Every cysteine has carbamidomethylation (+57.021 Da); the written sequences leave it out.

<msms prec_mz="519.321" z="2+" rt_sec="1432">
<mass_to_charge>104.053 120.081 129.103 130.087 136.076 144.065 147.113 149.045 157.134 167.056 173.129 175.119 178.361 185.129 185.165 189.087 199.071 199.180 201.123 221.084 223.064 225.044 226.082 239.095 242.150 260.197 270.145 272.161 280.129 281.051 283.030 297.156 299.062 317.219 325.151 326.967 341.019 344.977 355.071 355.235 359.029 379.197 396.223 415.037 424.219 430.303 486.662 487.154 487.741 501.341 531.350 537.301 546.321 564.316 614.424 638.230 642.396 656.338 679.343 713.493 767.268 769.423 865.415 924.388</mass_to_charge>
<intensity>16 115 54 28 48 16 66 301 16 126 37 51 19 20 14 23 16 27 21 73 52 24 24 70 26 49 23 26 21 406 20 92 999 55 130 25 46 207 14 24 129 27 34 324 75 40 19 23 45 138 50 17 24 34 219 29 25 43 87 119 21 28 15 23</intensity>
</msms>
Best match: (-17.03)-QNVVLALGLK, 0.99
Modifications: cyclisation to pyroglutamate on the N-terminus; Elemental formula: C48H84N12O13; Monoisotopic mass: 1036.6281 Da; Share of listed intensity explained: 24%; Protein: P-type Zn(2+) transporter (VC_1033, Q9KT72); Protein positions: 715-724; Taxon: Vibrio cholerae; Neutral mass: 1036.627 Da; Order not fixed by the main ion series: Q1-N2
Matched peaks:
mz,ion
147.11,y(1)
260.20,y(2)
317.22,y(3)
430.30,y(4)
501.34,y(5)
614.42,y(6)
713.49,y(7)
226.08,b(2)
325.15,b(3)
424.22,b(4)
537.30,b(5)
129.10,y(1)-H2O
130.09,y(1)-NH3
297.16,a(3)
396.22,a(4)
242.15,ALG internal
355.24,LALG internal

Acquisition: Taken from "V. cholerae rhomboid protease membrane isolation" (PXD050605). The biological material was derived from Vibrio cholerae O1 biovar El Tor str. N16961. The sample: strain: N16961; material: membrane fraction; fraction: gel band 10. Enzyme used for proteolysis: trypsin. Instrument = Orbitrap Fusion Lumos.